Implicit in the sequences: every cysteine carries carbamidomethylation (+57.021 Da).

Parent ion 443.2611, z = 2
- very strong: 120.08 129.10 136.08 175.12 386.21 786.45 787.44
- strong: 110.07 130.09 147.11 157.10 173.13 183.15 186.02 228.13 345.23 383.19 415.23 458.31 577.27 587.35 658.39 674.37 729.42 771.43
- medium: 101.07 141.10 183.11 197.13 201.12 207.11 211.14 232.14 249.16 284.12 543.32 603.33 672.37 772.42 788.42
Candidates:
  VGAAEIIGR (prob. 99%)
Molecular formula: C38H68N12O12; Share of listed intensity explained: 41%; Backbone bonds with an ion: 8 of 8; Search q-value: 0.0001; Measured neutral mass: 884.508 Da
Ion assignments:
- 175.12: y1+
- 232.14: y2+
- 345.23: y3+
- 458.31: y4+
- 587.35: y5+
- 658.39: y6+
- 729.42: y7+
- 786.45: y8+
- 157.10: b2+
- 228.13: b3+
- 129.10: a2+

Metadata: Material from Dreissena rostriformis bugensis was analysed. The sample: material: digestive gland. The protein sample was treated with trypsin for digestion. What were the spectra measured on? Q Exactive HF-X.